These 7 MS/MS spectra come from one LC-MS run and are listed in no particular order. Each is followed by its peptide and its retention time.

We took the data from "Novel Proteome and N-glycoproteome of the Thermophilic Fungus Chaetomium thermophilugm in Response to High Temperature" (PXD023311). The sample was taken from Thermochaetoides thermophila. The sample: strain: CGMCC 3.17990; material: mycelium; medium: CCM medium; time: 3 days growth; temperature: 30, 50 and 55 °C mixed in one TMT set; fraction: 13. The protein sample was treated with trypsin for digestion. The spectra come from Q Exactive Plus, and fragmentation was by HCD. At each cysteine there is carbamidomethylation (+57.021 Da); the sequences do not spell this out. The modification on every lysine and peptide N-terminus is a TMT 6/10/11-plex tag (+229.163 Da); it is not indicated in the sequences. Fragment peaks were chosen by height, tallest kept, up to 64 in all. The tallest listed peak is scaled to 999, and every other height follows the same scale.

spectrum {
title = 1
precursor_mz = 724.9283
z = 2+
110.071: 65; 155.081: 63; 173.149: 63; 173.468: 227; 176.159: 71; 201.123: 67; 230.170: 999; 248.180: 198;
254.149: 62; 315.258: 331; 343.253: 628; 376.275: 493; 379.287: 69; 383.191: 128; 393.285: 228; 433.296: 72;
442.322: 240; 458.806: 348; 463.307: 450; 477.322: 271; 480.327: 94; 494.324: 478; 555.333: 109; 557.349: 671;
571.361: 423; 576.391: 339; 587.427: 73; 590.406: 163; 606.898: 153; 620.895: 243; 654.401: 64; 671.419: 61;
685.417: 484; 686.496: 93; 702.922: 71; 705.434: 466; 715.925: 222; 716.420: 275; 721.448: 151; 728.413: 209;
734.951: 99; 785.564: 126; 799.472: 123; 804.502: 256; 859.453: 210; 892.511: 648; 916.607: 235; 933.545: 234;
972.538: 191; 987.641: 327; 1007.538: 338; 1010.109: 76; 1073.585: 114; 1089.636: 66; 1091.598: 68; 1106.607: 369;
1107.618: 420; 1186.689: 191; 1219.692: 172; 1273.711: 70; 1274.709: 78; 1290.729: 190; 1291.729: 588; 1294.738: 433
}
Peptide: LVDGNMLTK
Confidence: 99%
Fragment annotation: [(376.28, "y1"), (477.32, "y2"), (590.41, "y3"), (721.45, "y4"), (892.51, "y6"), (1007.54, "y7"), (1106.61, "y8"), (343.25, "b1"), (442.32, "b2"), (557.35, "b3"), (728.41, "b5"), (859.45, "b6"), (972.54, "b7"), (1073.59, "b8"), (315.26, "a1"), (715.93, "p-H2O²⁺"), (716.42, "p-NH3²⁺"), (230.17, "whole tag"), (1107.62, "y8 iso1")]
Probable co-eluting peptide: KVVMAPGVEVEISK/3 at m/z 725.11, with y2 463.31, y3 576.39, b2 686.50, y4 705.43, b3 785.56, y5 804.50, b4 916.61, y6 933.55, b5 987.64, y8 1089.64, y9 1186.69
Eluted at 23.6 min

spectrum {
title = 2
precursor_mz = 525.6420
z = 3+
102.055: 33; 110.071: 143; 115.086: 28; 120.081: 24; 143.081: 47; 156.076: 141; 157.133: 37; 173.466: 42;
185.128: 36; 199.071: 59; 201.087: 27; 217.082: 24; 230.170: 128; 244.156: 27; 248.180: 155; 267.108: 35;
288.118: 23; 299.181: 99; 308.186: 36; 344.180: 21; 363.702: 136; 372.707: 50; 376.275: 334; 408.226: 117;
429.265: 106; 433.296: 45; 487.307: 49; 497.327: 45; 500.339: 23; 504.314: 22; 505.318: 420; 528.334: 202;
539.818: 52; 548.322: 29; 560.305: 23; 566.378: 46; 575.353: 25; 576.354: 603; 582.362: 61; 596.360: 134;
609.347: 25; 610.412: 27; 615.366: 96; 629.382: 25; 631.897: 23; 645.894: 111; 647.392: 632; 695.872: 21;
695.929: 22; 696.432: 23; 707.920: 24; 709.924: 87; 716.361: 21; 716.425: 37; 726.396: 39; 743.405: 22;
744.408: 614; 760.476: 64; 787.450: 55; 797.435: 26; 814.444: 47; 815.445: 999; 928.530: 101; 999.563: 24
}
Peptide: AQVSEAIAAEK
Confidence: 99%
Fragment annotation: [(376.28, "y1"), (505.32, "y2"), (576.35, "y3"), (647.39, "y4"), (760.48, "y5"), (429.27, "b2"), (528.33, "b3"), (615.37, "b4"), (744.41, "b5"), (815.45, "b6"), (928.53, "b7"), (999.56, "b8"), (487.31, "y2-H2O"), (244.16, "y2-H2O²⁺"), (629.38, "y4-H2O"), (726.40, "b5-H2O"), (797.44, "b6-H2O"), (500.34, "a3"), (787.45, "a6"), (115.09, "internal AA-CO"), (143.08, "internal AA"), (157.13, "internal AI-CO"), (185.13, "internal AI"), (199.07, "internal SE-H2O"), (201.09, "internal EA"), (217.08, "internal SE"), (288.12, "internal SEA"), (102.06, "immonium E"), (230.17, "whole tag")]
Eluted at 18.4 min

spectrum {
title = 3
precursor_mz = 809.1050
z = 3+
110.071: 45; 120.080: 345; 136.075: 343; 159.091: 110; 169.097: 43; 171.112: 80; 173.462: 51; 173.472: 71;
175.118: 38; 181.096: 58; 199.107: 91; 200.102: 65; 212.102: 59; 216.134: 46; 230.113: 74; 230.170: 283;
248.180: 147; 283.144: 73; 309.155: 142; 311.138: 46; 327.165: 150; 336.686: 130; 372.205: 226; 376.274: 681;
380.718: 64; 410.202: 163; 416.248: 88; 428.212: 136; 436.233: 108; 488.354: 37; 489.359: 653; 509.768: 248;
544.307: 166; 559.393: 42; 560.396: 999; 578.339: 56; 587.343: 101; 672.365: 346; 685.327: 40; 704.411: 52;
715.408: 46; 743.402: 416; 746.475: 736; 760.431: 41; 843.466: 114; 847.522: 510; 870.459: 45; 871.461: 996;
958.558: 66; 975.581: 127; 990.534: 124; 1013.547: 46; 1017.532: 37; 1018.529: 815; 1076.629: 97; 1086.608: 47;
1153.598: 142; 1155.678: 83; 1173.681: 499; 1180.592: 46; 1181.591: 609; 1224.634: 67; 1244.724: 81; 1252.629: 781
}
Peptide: WQQAQFYAPTQTWALK
Confidence: 99%
Fragment annotation: [(376.27, "y1"), (489.36, "y2"), (560.40, "y3"), (746.48, "y4"), (847.52, "y5"), (975.58, "y6"), (1076.63, "y7"), (1173.68, "y8"), (587.34, "y8²⁺"), (1244.72, "y9"), (416.25, "b1"), (544.31, "b2"), (672.37, "b3"), (743.40, "b4"), (871.46, "b5"), (1018.53, "b6"), (1181.59, "b7"), (1252.63, "b8"), (958.56, "y6-NH3"), (1155.68, "y8-H2O"), (578.34, "y8-H2O²⁺"), (715.41, "a4"), (843.47, "a5"), (990.53, "a6"), (1153.60, "a7"), (1224.63, "a8"), (169.10, "internal AP"), (171.11, "internal PT-CO"), (181.10, "internal PT-H2O"), (199.11, "internal PT"), (200.10, "internal QA"), (212.10, "internal TQ-H2O"), (230.11, "internal TQ"), (283.14, "internal FY-CO"), (309.16, "internal PTQ-H2O"), (311.14, "internal FY"), (327.17, "internal PTQ"), (428.21, "internal PTQT"), (685.33, "internal PTQTWA"), (120.08, "immonium F"), (136.08, "immonium Y"), (159.09, "immonium W"), (230.17, "whole tag")]
Eluted at 31.7 min

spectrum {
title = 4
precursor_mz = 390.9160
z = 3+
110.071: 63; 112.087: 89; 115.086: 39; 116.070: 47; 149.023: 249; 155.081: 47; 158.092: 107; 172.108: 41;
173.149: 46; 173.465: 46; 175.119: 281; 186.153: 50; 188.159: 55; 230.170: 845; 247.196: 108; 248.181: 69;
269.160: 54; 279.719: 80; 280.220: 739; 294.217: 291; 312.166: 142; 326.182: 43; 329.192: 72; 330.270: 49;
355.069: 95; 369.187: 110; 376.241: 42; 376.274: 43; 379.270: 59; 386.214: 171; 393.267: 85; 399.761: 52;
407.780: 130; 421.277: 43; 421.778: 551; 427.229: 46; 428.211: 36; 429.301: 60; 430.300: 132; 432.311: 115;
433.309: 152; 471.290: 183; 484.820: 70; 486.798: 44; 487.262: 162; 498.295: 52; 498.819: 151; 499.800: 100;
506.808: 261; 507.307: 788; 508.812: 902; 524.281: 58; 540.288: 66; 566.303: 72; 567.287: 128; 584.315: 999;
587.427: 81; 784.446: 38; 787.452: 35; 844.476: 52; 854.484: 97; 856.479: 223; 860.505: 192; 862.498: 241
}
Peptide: KPTGPGR
Confidence: 99%
Fragment annotation: [(175.12, "y1"), (329.19, "y3"), (386.21, "y4"), (487.26, "y5"), (584.32, "y6"), (587.43, "b1"), (294.22, "b1²⁺"), (393.27, "b3²⁺"), (421.78, "b4²⁺"), (498.82, "b6²⁺"), (158.09, "y1-NH3"), (312.17, "y3-NH3"), (369.19, "y4-NH3"), (566.30, "y6-H2O"), (567.29, "y6-NH3"), (112.09, "immonium R-NH3"), (230.17, "whole tag")]
Eluted at 7.3 min

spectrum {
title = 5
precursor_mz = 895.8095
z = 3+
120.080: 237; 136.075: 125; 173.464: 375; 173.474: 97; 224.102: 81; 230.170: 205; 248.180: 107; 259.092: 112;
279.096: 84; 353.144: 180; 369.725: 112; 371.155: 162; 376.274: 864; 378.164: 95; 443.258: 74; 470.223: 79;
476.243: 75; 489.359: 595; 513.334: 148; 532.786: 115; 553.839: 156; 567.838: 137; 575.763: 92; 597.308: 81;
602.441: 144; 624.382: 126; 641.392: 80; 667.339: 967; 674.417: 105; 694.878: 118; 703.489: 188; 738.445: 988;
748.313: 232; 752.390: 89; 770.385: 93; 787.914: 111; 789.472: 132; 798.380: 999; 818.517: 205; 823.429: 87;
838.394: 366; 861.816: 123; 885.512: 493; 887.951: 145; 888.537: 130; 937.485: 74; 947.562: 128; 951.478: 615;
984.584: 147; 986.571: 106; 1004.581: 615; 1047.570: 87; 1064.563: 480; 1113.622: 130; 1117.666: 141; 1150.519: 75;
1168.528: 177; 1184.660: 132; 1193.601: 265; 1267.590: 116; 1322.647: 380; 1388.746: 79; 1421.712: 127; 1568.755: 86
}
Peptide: LGYCDLIEEVM[Oxidation]IGEDTLIK
Confidence: 99%
Fragment annotation: [(376.27, "y1"), (489.36, "y2"), (602.44, "y3"), (703.49, "y4"), (818.52, "y5"), (947.56, "y6"), (1004.58, "y7"), (1117.67, "y8"), (838.39, "b5"), (951.48, "b6"), (1064.56, "b7"), (1193.60, "b8"), (1322.65, "b9"), (1421.71, "b10"), (1568.76, "b11"), (986.57, "y7-H2O"), (136.08, "immonium Y"), (230.17, "whole tag")]
Eluted at 36.3 min

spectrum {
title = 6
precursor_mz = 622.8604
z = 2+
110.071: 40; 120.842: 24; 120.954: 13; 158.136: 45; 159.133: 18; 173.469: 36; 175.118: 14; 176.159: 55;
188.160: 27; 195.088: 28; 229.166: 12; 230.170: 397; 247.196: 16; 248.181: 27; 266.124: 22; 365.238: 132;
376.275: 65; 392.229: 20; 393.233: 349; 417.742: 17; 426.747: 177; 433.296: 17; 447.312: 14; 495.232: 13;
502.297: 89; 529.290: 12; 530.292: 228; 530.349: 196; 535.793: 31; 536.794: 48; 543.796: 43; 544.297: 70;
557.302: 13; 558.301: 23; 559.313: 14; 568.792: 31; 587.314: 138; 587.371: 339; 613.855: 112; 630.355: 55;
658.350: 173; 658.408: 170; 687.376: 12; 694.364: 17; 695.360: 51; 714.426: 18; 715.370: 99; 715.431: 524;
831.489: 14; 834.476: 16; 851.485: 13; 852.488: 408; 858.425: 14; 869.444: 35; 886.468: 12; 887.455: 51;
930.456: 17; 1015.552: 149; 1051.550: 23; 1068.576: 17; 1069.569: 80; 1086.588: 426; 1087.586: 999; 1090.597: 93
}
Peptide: YHGAGPGK
Confidence: 99%
Fragment annotation: [(376.28, "y1"), (433.30, "y2"), (530.35, "y3"), (587.37, "y4"), (658.41, "y5"), (715.43, "y6"), (852.49, "y7"), (426.75, "y7²⁺"), (393.23, "b1"), (530.29, "b2"), (587.31, "b3"), (658.35, "b4"), (715.37, "b5"), (869.44, "b7"), (365.24, "a1"), (502.30, "a2"), (559.31, "a3"), (630.36, "a4"), (687.38, "a5"), (613.86, "p-H2O²⁺"), (195.09, "internal HG"), (266.12, "internal HGA"), (110.07, "immonium H"), (230.17, "whole tag")]
Eluted at 8.1 min

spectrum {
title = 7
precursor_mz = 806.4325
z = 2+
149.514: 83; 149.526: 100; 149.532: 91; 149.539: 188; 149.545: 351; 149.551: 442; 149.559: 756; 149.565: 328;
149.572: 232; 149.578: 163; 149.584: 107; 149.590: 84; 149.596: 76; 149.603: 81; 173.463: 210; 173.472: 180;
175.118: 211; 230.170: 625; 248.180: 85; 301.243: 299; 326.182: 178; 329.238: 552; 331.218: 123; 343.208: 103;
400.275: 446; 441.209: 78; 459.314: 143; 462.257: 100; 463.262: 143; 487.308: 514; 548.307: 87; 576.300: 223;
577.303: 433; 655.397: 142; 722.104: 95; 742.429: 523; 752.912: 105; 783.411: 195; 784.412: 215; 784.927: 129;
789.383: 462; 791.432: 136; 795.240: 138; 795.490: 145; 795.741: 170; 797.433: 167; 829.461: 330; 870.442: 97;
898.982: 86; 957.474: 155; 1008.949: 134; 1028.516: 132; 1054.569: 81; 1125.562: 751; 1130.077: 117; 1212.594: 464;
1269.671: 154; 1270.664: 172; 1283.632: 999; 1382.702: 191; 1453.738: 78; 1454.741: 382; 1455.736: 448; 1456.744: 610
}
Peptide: VASPASSPQTNPAR
Confidence: 99%
Fragment annotation: [(175.12, "y1"), (343.21, "y3"), (783.41, "y7"), (870.44, "y8"), (957.47, "y9"), (1028.52, "y10"), (1125.56, "y11"), (1212.59, "y12"), (1283.63, "y13"), (329.24, "b1"), (400.28, "b2"), (487.31, "b3"), (655.40, "b5"), (742.43, "b6"), (829.46, "b7"), (1054.57, "b9"), (1269.67, "b11"), (326.18, "y3-NH3"), (301.24, "a1"), (459.31, "a3"), (797.43, "p-H2O²⁺"), (441.21, "internal PQTN"), (230.17, "whole tag"), (1270.66, "b11 iso1")]
Eluted at 9.5 min